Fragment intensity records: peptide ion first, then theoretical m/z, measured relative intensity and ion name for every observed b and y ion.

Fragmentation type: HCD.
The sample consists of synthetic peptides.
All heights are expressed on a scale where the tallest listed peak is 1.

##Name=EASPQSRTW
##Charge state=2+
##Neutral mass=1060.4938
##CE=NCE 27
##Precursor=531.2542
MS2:
201.087; 0.100 b2
205.097; 0.090 y1
288.119; 0.050 b3
306.145; 0.040 y2
339.172; 0.020 y5++
378.685; 0.040 b7++
387.698; 1.000 y6++
431.214; 0.280 y7++
462.246; 0.050 y3
549.278; 0.210 y4
677.337; 0.100 y5
756.363; 0.020 b7
774.389; 0.370 y6
857.411; 0.020 b8
861.421; 0.140 y7
932.458; 0.010 y8

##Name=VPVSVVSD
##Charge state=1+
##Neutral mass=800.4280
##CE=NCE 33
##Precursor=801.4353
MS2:
197.128; 0.639 b2
221.077; 0.072 y2
296.197; 0.268 b3
320.145; 0.103 y3
383.229; 1.000 b4
482.297; 0.876 b5
581.366; 0.299 b6
702.367; 0.103 y7

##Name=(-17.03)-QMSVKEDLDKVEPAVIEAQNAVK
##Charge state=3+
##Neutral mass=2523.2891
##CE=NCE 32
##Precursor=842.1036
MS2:
147.113; 0.300 y1
159.113; 0.110 y3++
243.080; 0.060 b2
246.181; 0.160 y2
317.218; 0.080 y3
330.112; 0.190 b3
429.180; 0.120 b4
431.261; 0.130 y4
559.320; 0.140 y5
570.325; 0.310 y11++
628.813; 0.220 b11++
630.357; 0.370 y6
686.318; 0.180 b6
693.334; 0.410 b12++
759.400; 0.520 y7
801.345; 0.240 b7
826.914; 0.150 b15++
872.484; 0.840 y8
883.456; 0.090 b16++
914.429; 0.150 b8
947.977; 0.080 b17++
971.552; 0.370 y9
983.496; 0.070 b18++
984.518; 0.120 y18++
1029.456; 0.500 b9
1042.589; 0.210 y10
1048.565; 0.080 y19++
1139.642; 1.000 y11
1157.551; 0.260 b10
1256.619; 0.110 b11
1268.684; 0.270 y12
1367.753; 0.120 y13
1385.662; 0.310 b12

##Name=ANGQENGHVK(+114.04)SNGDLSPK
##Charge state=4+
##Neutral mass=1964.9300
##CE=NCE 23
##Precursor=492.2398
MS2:
147.113; 0.020 y1
186.087; 0.390 b2
243.109; 0.080 b3
244.166; 0.050 y2
331.198; 0.060 y3
444.282; 0.130 y4
489.583; 0.050 y13+++
508.226; 0.030 b14+++
530.275; 0.040 y9++
532.597; 0.190 y14+++
559.309; 0.050 y5
575.273; 0.110 b10++
594.291; 1.000 y16+++
616.330; 0.170 y6
632.305; 0.280 y17+++
676.849; 0.050 y12++
733.871; 0.090 y13++
798.392; 0.420 y14++
817.405; 0.060 y8

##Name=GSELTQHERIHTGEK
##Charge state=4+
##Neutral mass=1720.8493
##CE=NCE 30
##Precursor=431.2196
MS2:
145.061; 0.425 b2
147.113; 0.414 y1
274.103; 0.057 b3
276.155; 0.046 y2
286.145; 0.046 y5++
333.177; 0.161 y3
369.528; 0.069 y9+++
412.214; 0.057 y10+++
420.738; 0.103 y7++
434.225; 0.310 y4
445.897; 0.540 y11+++
483.592; 0.621 y12+++
485.259; 0.310 y8++
526.606; 0.080 y13+++
553.789; 0.896 y9++
555.617; 0.023 y14+++
571.283; 0.092 y5
617.818; 0.379 y10++
668.342; 1.000 y11++
684.367; 0.057 y6
724.884; 0.138 y12++
840.469; 0.046 y7
969.511; 0.023 y8
1106.570; 0.023 y9

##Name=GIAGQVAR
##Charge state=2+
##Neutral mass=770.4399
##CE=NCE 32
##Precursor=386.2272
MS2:
171.113; 0.260 b2
175.119; 0.180 y1
242.150; 0.030 b3
246.156; 0.060 y2
345.224; 0.110 y3
427.230; 0.010 b5
473.283; 0.070 y4
530.305; 0.360 y5
601.342; 1.000 y6

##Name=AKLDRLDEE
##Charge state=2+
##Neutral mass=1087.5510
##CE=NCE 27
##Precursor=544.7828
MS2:
148.060; 0.090 y1
200.139; 0.280 b2
277.103; 0.050 y2
313.223; 0.060 b3
392.130; 0.010 y3
406.735; 0.090 b7++
428.250; 0.030 b4
471.256; 0.210 b8++
509.264; 0.290 y8++
584.352; 0.030 b5
661.315; 0.070 y5
697.436; 0.040 b6
776.342; 0.250 y6
812.462; 0.150 b7
889.426; 1.000 y7
941.505; 0.080 b8
1017.521; 0.010 y8

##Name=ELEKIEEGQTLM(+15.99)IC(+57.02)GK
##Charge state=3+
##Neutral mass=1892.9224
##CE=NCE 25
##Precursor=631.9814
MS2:
147.113; 0.020 y1
204.134; 0.200 y2
243.134; 0.160 b2
312.646; 0.020 y5++
364.165; 0.270 y3
369.188; 0.230 y6++
372.177; 0.030 b3
419.712; 0.250 y7++
477.249; 0.360 y4
483.741; 0.040 y8++
512.252; 0.030 y9++
528.764; 0.060 b9++
576.773; 0.030 y10++
579.288; 0.210 b10++
613.356; 0.040 b5
624.284; 1.000 y5
709.348; 0.040 b12++
737.368; 0.630 y6
742.398; 0.040 b6
761.884; 0.060 y13++
826.405; 0.270 y14++
838.416; 0.900 y7
871.441; 0.090 b7
882.947; 0.030 y15++
928.462; 0.080 b8
1023.496; 0.030 y9
1056.521; 0.110 b9
1157.568; 0.070 b10

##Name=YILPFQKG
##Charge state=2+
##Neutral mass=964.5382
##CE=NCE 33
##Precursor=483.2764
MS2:
204.134; 0.180 y2
240.134; 0.170 y4++
277.155; 0.840 b2
288.661; 0.220 y5++
332.193; 0.190 y3
345.203; 0.070 y6++
390.239; 0.020 b3
479.261; 0.180 y4
576.314; 1.000 y5
689.398; 0.600 y6
802.482; 0.040 y7

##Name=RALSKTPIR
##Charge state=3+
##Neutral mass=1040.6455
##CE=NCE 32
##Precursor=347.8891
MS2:
175.119; 0.420 y1
193.132; 0.230 y3++
228.146; 0.100 b2
288.203; 0.200 y2
329.206; 0.100 b6++
341.230; 0.150 b3
385.256; 1.000 y3
428.262; 0.240 b4
443.279; 0.030 y8++
486.303; 0.190 y4
556.357; 0.330 b5
614.398; 0.020 y5

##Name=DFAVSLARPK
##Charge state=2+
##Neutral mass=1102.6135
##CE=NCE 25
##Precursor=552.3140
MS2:
244.166; 0.118 y2
263.103; 0.412 b2
334.140; 0.765 b3
385.748; 0.118 y7++
421.266; 0.294 y8++
433.208; 0.177 b4
471.304; 0.235 y4
494.801; 0.118 y9++
584.388; 0.177 y5
671.420; 1.000 y6
770.488; 0.353 y7
841.525; 0.235 y8
860.462; 0.118 b8

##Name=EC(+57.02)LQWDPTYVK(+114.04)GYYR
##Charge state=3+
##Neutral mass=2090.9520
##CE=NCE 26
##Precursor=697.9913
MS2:
175.119; 0.070 y1
290.081; 0.240 b2
338.182; 0.050 y2
400.706; 0.210 y5++
403.165; 0.080 b3
450.240; 0.160 y6++
501.246; 0.050 y3
531.223; 0.090 b4
531.772; 0.170 y7++
558.267; 0.440 y4
582.296; 0.040 y8++
630.822; 1.000 y9++
688.336; 0.330 y10++
717.302; 0.050 b5
781.375; 0.470 y11++
800.405; 0.340 y5
832.329; 0.090 b6
845.405; 0.200 y12++
899.473; 0.240 y6
901.947; 0.160 y13++
1062.537; 0.200 y7
1163.584; 0.050 y8
1260.637; 0.200 y9